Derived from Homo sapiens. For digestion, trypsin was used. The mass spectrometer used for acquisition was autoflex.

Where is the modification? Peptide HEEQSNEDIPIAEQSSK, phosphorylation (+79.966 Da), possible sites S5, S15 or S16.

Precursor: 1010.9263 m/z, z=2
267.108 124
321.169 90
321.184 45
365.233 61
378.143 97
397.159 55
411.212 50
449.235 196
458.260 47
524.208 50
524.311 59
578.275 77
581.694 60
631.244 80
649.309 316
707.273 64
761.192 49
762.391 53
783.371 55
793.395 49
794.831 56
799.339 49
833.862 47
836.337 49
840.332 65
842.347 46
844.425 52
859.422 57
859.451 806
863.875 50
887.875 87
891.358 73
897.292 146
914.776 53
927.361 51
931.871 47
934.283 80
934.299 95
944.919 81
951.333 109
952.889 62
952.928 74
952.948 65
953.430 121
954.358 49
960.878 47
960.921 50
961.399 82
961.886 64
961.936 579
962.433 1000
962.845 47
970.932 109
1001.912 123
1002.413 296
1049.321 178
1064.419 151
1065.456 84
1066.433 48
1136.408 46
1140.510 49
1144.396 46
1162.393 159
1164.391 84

It is S5, and not S15, that fits y4 at 449.235, y6 at 649.309 and y8 at 859.451. It is S5, and not S16, that fits y4 at 449.235, y6 at 649.309 and y8 at 859.451. S5 is the site: HEEQS[+79.9663]NEDIPIAEQSSK.

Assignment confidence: 0.99
Interpreted peaks: {"267.108": "b2", "378.143": "b3-H2O", "449.235": "y4", "524.208": "b4", "578.275": "y5", "649.309": "y6", "707.273": "b6-H3PO4", "762.391": "y7", "859.451": "y8", "934.299": "b7", "951.333": "b8-H3PO4", "961.936": "prec-H3PO4^2+", "962.433": "prec-H3PO4^2+ 13C", "1001.912": "prec-H2O^2+", "1002.413": "prec-NH3^2+", "1049.321": "b8", "1064.419": "b9-H3PO4", "1144.396": "b9-H2O", "1162.393": "b9"}